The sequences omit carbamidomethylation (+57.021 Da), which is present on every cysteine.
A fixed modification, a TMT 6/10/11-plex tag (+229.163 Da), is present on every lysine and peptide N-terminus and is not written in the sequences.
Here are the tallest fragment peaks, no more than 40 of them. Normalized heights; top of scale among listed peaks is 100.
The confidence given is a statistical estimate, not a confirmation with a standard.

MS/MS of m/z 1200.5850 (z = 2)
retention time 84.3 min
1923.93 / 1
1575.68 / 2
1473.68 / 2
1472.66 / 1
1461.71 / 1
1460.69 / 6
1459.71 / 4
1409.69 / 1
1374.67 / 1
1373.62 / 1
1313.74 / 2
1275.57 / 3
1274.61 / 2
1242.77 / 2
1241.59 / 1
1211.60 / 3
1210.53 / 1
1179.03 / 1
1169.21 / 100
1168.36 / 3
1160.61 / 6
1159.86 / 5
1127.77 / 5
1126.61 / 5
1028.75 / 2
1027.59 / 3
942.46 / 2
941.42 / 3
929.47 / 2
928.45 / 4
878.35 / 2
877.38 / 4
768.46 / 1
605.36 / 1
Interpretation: TM[+15.9949]GYQDFADVVCYTQK
Estimated probability: 90%
Modifications: oxidation on M2
Chemical formula: C100[13C]8H164N22[15N]2O33S2
Monoisotopic mass: 2399.1543 Da
Precursor mass error: +0.5 ppm
Bonds covered: 6 of 15
Source protein: Complement factor I (CFI, P05156)
Protein's organism: Homo sapiens
Neutral mass: 2399.155 Da
Peak identities: y3 (605.36), y4 (768.46), y5 (928.45), y5 isotope (929.47), b6 (941.42), y6 (1027.59), y6 isotope (1028.75), y7 (1126.61), b9 (1274.61), b10 (1373.62), y10 (1459.71), b11 (1472.66)

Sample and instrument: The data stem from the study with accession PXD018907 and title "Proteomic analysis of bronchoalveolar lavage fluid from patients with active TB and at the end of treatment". The sample was obtained from Homo sapiens. Sample details: material: bronchoalveolar lavage fluid supernatant; mixed groups: active TB pretreatment and end of treatment in one TMT set; extract: albumin and IgG depleted, C18 StageTip fractionated peptides; fraction: fraction 5. The digesting enzyme was trypsin. Instrument: Orbitrap Fusion Lumos (fragmentation by CID). MS2 resolution: low (0.5 m/z tolerance).